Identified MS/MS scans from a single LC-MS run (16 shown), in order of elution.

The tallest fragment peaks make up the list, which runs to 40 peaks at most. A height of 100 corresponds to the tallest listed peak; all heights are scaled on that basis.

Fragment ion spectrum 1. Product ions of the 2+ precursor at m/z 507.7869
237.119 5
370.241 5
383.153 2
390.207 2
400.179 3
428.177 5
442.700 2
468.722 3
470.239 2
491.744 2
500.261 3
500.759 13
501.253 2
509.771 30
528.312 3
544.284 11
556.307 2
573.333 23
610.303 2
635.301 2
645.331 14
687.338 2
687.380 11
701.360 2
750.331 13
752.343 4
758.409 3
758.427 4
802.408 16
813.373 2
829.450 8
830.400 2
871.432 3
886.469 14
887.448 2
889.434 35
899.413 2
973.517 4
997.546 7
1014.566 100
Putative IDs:
#1 KGALTGPSQR, 99%
Protein: Ribosome-binding factor A (rbfA, B8GWZ3)
Observed mass: 1013.559 Da
Fragment ions:
370.24,b(4)
390.21,y(3)
470.24,y(4)-NH3
528.31,b(6)
544.28,y(5)
645.33,y(6)
758.41,y(7)
829.45,y(8)
886.47,y(9)
1014.57,precursor

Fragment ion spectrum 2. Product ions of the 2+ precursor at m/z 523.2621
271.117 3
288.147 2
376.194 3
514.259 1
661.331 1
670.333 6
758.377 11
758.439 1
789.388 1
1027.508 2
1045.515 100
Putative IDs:
#1 MRPAVDGGSR, 90%
Protein: site-specific DNA-methyltransferase (adenine-specific) (CCNA_00656, A0A0H3C6A9)
Observed mass: 1044.510 Da
Fragment ions:
271.12,b(2)-NH3
288.15,b(2)
376.19,y(4)
514.26,precursor-H2O^2+
661.33,y(7)
670.33,b(6)
758.38,y(8)
1045.52,precursor

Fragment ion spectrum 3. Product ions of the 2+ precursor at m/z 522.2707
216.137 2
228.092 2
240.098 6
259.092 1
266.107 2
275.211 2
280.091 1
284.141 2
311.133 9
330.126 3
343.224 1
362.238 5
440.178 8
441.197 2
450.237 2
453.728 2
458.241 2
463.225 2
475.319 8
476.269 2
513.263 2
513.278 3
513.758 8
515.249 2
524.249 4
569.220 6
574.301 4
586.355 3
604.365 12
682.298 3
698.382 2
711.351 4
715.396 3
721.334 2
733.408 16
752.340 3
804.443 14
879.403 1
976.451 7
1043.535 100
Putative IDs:
#1 [-17.0265]-QQAEEISKK, 99%
Protein: Large ribosomal subunit protein bL12 (rplL, B8GZW2)
Observed mass: 1042.527 Da
Fragment ions:
240.10,b(2)
259.09,internal-EE
275.21,y(2)
311.13,b(3)
362.24,y(3)
440.18,b(4)
458.24,y(8)-NH3^2+
475.32,y(4)
513.26,precursor-H2O^2+
513.76,precursor-NH3^2+
569.22,b(5)
586.36,y(5)-H2O
604.37,y(5)
682.30,b(6)
715.40,y(6)-H2O
733.41,y(6)
804.44,y(7)
1043.54,precursor

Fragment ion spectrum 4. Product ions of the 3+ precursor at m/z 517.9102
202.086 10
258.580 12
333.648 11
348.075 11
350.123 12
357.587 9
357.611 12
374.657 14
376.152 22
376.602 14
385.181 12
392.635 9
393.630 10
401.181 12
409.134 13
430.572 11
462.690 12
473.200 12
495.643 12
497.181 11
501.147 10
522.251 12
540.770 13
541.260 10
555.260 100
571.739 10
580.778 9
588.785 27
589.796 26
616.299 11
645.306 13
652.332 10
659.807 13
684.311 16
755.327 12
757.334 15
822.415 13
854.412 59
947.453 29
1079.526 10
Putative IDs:
#1 M[+15.9949]VEPPQGLEDAGHR, 90%
Protein: Multicopper oxidase PcoA (CCNA_01015, A0A0H3C598)
Observed mass: 1550.709 Da
Fragment ions:
333.65,y(6)-H2O^2+
376.15,b(3)
473.20,b(4)
555.26,y(5)
588.79,y(11)^2+
684.31,y(6)
755.33,b(7)
854.41,y(8)
1079.53,y(10)

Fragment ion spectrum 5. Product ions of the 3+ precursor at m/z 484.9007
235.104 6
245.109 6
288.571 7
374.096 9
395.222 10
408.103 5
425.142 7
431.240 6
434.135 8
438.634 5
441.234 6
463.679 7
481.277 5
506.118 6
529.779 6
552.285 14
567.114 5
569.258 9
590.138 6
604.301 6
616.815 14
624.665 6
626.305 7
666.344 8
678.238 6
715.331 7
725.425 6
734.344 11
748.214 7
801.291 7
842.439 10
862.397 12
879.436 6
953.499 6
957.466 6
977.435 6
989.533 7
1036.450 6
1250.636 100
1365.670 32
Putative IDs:
#1 SDFDSLRDQIEK, 90%
Protein: Flagellin FljK (fljK, P18913)
Observed mass: 1451.680 Da
Fragment ions:
552.29,y(9)^2+
616.82,y(10)-H2O^2+
1250.64,y(10)
1365.67,y(11)

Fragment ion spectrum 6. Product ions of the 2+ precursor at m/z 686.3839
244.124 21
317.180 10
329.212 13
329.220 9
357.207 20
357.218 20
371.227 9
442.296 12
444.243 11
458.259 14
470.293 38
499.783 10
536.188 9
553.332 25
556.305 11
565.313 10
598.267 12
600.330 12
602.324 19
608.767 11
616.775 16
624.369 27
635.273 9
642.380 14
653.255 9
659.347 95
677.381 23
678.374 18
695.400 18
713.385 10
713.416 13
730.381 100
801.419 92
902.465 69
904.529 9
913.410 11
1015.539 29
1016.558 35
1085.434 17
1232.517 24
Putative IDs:
#1 SGVILTAAGQEAVR, 90%
Protein: LysR-family transcriptional regulator (CCNA_03811, A0A0H3CCL0)
Observed mass: 1370.753 Da
Fragment ions:
470.29,b(5)
553.33,b(6)-H2O
556.31,y(11)-NH3^2+
602.32,y(5)
624.37,b(7)-H2O
642.38,b(7)
659.35,y(6)
677.38,precursor-H2O^2+
695.40,b(8)-H2O
713.42,b(8)
730.38,y(7)
801.42,y(8)
902.47,y(9)
1015.54,y(10)

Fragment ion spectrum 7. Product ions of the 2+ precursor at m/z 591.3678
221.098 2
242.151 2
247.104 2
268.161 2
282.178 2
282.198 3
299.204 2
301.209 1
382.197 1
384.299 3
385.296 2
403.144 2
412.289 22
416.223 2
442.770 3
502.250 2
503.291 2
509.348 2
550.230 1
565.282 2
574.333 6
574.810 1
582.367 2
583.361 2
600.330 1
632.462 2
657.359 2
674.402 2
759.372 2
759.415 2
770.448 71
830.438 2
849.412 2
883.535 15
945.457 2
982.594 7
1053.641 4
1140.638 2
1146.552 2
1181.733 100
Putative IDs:
#1 KAVLPVAGLGTR, 99%
Protein: UTP--glucose-1-phosphate uridylyltransferase (CCNA_03752, A0A0H3CCD6)
Observed mass: 1180.721 Da
Fragment ions:
242.15,internal-AGL
282.18,b(3)-NH3
299.20,b(3)
412.29,b(4)
503.29,y(5)
509.35,b(5)
574.33,y(6)
582.37,precursor-H2O^2+
770.45,y(8)
883.54,y(9)
982.59,y(10)
1053.64,y(11)
1181.73,precursor

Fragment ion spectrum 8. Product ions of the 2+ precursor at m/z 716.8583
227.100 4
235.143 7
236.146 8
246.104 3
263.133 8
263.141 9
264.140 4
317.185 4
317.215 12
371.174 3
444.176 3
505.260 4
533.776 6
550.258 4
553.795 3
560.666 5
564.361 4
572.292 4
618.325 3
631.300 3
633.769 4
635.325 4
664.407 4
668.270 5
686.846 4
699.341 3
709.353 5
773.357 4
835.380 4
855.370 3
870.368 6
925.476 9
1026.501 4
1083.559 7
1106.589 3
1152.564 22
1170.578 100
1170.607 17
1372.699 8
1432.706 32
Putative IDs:
#1 YVSGTNM[+15.9949]TFVGLK, 99%
Protein: Cytochrome c2 (CCNA_03030, A0A0H3CC26)
Observed mass: 1431.702 Da
Fragment ions:
235.14,a(2)
263.14,b(2)
317.22,y(3)
505.26,y(9)-NH3^2+
533.78,y(10)-NH3^2+
635.33,y(12)^2+
664.41,y(6)
870.37,b(8)
925.48,y(8)
1083.56,y(10)
1106.59,y(11)-CH4SO
1152.56,y(11)-H2O
1170.58,y(11)
1432.71,precursor

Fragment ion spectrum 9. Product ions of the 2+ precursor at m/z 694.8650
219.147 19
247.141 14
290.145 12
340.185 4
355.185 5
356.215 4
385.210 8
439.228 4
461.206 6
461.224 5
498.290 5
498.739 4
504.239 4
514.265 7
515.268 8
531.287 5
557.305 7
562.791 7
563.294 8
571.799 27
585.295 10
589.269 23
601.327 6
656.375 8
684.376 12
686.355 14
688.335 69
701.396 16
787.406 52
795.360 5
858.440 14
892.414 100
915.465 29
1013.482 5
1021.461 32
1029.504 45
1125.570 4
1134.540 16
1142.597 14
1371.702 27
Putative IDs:
#1 FVLNGAVVQNGDR, 99%
Protein: Probable flagellum biosynthesis repressor protein FlbT (flbT, B8H5S2)
Observed mass: 1387.715 Da
Fragment ions:
219.15,a(2)
247.14,b(2)
290.15,y(2)
461.21,y(4)
514.27,b(5)-NH3
531.29,b(5)
562.79,y(11)-H2O^2+
563.29,y(11)-NH3^2+
571.80,y(11)^2+
585.30,b(6)-NH3
589.27,y(5)
684.38,b(7)-NH3
686.36,precursor-NH3^2+
688.34,y(6)
701.40,b(7)
787.41,y(7)
858.44,y(8)
915.47,y(9)
1029.50,y(10)
1125.57,y(11)-NH3
1142.60,y(11)
Probably mixed in: LAALEPYQVDDR, 2+, precursor 695.35. Ions: b(5) 498.29, y(4) 504.24, y(6) 795.36, y(7) 892.41, y(8) 1021.46, y(9) 1134.54

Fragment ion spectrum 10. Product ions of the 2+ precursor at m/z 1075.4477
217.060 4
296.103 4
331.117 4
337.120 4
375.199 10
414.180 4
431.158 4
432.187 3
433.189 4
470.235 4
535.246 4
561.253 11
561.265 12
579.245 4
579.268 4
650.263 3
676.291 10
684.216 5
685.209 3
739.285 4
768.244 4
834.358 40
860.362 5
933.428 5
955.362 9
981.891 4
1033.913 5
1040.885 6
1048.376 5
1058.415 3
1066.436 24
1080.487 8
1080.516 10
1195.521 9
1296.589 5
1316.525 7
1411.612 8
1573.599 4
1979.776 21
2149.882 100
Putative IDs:
#1 AVC[+57.0215]TFC[+57.0215]DTDFVGTDGENGGK, 99%
Protein: 7-carboxy-7-deazaguanine synthase (queE, Q9A3P3)
Observed mass: 2148.881 Da
Fragment ions:
375.20,y(4)
414.18,b(4)-H2O
432.19,b(4)
561.25,b(5)-H2O
561.27,y(6)
579.27,b(5)
676.29,y(7)
739.29,b(6)
834.36,y(9)
933.43,y(10)
955.36,b(8)
981.89,y(18)-NH3^2+
1066.44,precursor-H2O^2+
1080.49,y(11)
1195.52,y(12)
1296.59,y(13)
1316.53,b(11)
1411.61,y(14)
1979.78,y(18)
2149.88,precursor

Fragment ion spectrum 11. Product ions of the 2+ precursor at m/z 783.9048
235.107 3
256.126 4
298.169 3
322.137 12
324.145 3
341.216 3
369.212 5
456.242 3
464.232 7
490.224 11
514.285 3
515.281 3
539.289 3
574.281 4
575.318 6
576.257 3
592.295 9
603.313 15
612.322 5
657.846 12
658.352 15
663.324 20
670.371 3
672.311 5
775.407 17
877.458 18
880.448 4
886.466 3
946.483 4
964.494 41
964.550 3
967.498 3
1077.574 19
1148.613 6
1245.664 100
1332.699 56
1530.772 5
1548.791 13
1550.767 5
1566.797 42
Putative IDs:
#1 YASPALSTIAQDTTK, 99%
Protein: CelR-family transcriptional regulator (CCNA_02367, A0A0H3CA99)
Observed mass: 1565.795 Da
Fragment ions:
235.11,b(2)
256.13,internal-ASP
322.14,b(3)
369.21,internal-SPAL
464.23,y(4)
490.22,b(5)
539.29,y(10)^2+
574.28,y(5)-H2O
575.32,a(6)
592.30,y(5)
603.31,b(6)
657.85,y(13)-H2O^2+
658.35,y(13)-H2O^2+ iso1
663.32,y(6)
877.46,y(8)
886.47,b(9)-H2O
946.48,y(9)-H2O
964.49,y(9)
1077.57,y(10)
1148.61,y(11)
1245.66,y(12)
1332.70,y(13)
1566.80,precursor

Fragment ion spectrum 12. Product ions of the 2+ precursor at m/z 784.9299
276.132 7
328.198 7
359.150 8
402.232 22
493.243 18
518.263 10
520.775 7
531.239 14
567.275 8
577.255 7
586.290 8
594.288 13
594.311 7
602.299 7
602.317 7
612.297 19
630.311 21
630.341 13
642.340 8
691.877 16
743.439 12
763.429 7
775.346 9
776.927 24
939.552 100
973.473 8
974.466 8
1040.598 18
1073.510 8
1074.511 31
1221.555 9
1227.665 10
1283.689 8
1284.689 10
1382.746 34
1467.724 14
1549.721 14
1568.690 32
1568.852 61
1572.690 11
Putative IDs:
#1 VSVGDATPVIIDPASK, 90%
Protein: Aminopeptidase N (CCNA_02281, A0A0H3C9F4)
Observed mass: 1567.845 Da
Fragment ions:
402.23,y(4)
602.32,a(7)
612.30,b(7)-H2O
630.31,b(7)
630.34,y(6)
642.34,y(13)^2+
691.88,y(14)^2+
743.44,y(7)
939.55,y(9)
1040.60,y(10)
1283.69,y(13)
1284.69,y(13) iso1
1382.75,y(14)
1568.85,precursor

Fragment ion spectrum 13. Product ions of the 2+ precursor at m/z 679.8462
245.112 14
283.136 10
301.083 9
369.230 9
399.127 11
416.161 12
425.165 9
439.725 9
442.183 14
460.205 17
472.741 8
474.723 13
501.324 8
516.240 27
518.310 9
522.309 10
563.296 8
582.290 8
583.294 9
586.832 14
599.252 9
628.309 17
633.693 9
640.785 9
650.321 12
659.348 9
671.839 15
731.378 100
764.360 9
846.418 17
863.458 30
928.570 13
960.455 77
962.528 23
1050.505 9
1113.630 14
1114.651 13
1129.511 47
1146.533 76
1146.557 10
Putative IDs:
#1 VLWNDPATGVMR, 90%
Protein: Urocanate hydratase (hutU, B8H2R9)
Observed mass: 1357.678 Da
Fragment ions:
563.30,y(5)
628.31,b(5)
731.38,y(7)
846.42,y(8)
960.46,y(9)
1129.51,y(10)-NH3
1146.53,y(10)

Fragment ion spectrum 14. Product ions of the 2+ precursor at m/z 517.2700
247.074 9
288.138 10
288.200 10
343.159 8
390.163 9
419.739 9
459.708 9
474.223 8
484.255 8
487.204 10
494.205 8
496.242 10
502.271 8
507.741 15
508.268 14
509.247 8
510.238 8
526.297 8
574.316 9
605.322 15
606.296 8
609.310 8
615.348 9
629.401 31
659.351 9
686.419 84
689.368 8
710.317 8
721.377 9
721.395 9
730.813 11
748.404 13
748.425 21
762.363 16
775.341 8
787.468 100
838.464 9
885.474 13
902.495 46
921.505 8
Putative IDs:
#1 MDTGLDLLR, 98%
Protein: Cystine transport system permease protein (CCNA_01507, A0A0H3C842)
Observed mass: 1032.525 Da
Fragment ions:
247.07,b(2)
288.20,y(2)
508.27,precursor-H2O^2+
629.40,y(5)
686.42,y(6)
787.47,y(7)
885.47,y(8)-NH3
902.50,y(8)

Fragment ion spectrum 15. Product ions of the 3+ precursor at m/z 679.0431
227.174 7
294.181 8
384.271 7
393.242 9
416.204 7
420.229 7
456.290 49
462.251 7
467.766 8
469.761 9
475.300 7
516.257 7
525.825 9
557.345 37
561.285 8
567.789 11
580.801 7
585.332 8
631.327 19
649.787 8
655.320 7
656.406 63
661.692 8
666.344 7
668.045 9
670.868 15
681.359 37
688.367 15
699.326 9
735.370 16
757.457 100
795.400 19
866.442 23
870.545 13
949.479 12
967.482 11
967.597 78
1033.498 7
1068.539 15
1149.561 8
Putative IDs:
#1 IKDQFYATTPITVTPAIR, 99%
Protein: TonB-dependent outer membrane receptor (CCNA_01149, A0A0H3C8R7)
Observed mass: 2034.107 Da
Fragment ions:
456.29,y(4)
475.30,y(9)-H2O^2+
525.83,y(10)-H2O^2+
557.35,y(5)
631.33,b(11)-NH3^2+
656.41,y(6)
681.36,b(12)-H2O^2+
757.46,y(7)
795.40,b(6)
866.44,b(7)
870.55,y(8)
949.48,b(8)-H2O
967.48,b(8)
967.60,y(9)
1068.54,b(9)

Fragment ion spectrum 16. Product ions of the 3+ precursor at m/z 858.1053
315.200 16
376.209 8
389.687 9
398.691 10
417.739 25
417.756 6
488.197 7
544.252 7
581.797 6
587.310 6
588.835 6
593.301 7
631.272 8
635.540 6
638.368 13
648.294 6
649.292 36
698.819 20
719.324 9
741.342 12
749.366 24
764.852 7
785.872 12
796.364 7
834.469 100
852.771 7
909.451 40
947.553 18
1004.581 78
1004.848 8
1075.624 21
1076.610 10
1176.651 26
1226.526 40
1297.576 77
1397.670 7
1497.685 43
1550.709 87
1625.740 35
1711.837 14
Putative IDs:
#1 HMPTDTIISDDAVTAGLPIFTQTK, 90%
Protein: Acetolactate synthase (CCNA_00397, A0A0H3C5S6)
Observed mass: 2571.294 Da
Fragment ions:
389.69,b(7)-H2O^2+
398.69,b(7)^2+
417.74,y(7)^2+
588.84,y(11)^2+
638.37,y(12)^2+
649.29,b(12)^2+
698.82,b(13)^2+
796.36,b(7)
834.47,y(7)
909.45,b(8)
947.55,y(8)
1004.58,y(9)
1075.62,y(10)
1176.65,y(11)
1226.53,b(11)
1297.58,b(12)
1497.69,b(14)
1550.71,b(15)-H2O
1625.74,b(16)

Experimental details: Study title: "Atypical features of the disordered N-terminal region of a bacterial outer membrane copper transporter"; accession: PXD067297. Biological source: Caulobacter vibrioides NA1000. Recorded for this sample: strain: NA1000; medium: PYE. Proteolysis: trypsin. Analysis was carried out on timsTOF Pro.